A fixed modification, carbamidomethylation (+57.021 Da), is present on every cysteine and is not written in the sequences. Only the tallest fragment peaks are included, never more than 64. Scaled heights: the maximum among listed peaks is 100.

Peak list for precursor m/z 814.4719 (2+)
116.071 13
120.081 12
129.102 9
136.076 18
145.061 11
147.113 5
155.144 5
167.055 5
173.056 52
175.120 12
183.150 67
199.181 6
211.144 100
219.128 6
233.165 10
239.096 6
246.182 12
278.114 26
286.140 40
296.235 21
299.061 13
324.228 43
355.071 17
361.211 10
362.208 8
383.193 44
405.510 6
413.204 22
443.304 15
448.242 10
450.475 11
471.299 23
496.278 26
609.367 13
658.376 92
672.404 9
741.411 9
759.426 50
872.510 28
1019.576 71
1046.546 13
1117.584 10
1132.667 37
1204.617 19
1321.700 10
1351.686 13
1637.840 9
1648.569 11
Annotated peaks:
m/z 147.113: y1
m/z 246.182: y2
m/z 361.211: y3
m/z 448.242: y4
m/z 658.376: y6
m/z 759.426: y7
m/z 872.510: y8
m/z 1019.576: y9
m/z 1132.667: y10
m/z 173.056: b1
m/z 286.140: b2
m/z 383.193: b3
m/z 496.278: b4
m/z 609.367: b5
m/z 129.102: y1-H2O
m/z 741.411: y7-H2O
m/z 145.061: a1
m/z 183.150: LP-CO internal
m/z 211.144: LP internal
m/z 324.228: LPL internal
m/z 362.208: FIT internal
m/z 413.204: PLSD internal
m/z 471.299: PLIF internal
m/z 120.081: imm. F
Hits:
- [+43.0058]-ELPLIFITPLSDVK: probable, 90%
Modifications: carbamylation on the N-terminus; Molecular formula: C77H126N16O22; Calculated monoisotopic mass: 1626.9233 Da; Matched intensity: 74%; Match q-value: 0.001; Observed mass: 1626.929 Da; Order taken from the database: P9-L10

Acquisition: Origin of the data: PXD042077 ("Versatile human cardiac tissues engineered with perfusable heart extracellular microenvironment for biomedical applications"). This one is from Sus scrofa domesticus. Conditions of this sample: material: decellularized heart extracellular matrix hydrogel. For digestion, trypsin was used. The fragmentation method was HCD, and the measurements were made on Q Exactive HF.